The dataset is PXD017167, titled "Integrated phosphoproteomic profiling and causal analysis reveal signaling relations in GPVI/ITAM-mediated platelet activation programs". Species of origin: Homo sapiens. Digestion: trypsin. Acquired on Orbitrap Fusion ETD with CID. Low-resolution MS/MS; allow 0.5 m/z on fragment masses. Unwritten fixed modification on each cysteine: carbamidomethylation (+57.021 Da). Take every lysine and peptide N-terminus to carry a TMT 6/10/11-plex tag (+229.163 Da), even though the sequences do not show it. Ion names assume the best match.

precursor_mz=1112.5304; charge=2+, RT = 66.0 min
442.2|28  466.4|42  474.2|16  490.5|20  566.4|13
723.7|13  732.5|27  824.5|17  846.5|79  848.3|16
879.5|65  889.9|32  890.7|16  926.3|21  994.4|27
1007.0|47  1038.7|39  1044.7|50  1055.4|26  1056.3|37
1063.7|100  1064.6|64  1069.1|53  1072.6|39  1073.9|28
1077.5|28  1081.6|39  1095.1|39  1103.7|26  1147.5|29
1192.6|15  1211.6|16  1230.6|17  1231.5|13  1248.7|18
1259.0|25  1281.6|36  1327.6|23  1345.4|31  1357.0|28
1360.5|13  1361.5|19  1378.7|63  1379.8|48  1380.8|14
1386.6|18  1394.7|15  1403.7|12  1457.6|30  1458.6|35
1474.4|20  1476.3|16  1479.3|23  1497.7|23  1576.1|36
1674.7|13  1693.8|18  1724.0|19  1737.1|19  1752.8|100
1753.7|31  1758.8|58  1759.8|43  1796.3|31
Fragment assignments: y4 = 466.4, y7 = 879.5, y8 = 994.4, y11 = 1281.6, y12 = 1378.7, y15 = 1752.8, b4 = 732.5, b5 = 846.5, b9 = 1230.6, b13 = 1758.8, y10-H2O = 1192.6, b10-H2O = 1327.6, prec-H2O++ = 1103.7, b9 iso1 = 1231.5, y12 iso1 = 1379.8, y15 iso1 = 1753.7, b13 iso1 = 1759.8
Proposed peptide: ELPYNPATDDY(+79.97)AVPPPR
Est. probability: 90%
Mods: phosphorylation on Y11; Molecular formula: C95[13C]4H148N22[15N]O33P; Calculated monoisotopic mass: 2223.0452 Da; Precursor error: +0.5 ppm; Intensity explained: 35%; Protein's organism: Homo sapiens; Peptide ends: one end was not made by the enzyme; Residues whose order the peaks leave open: E1-L2, P3-Y4, A7-D9, Y11-V13, P14-R17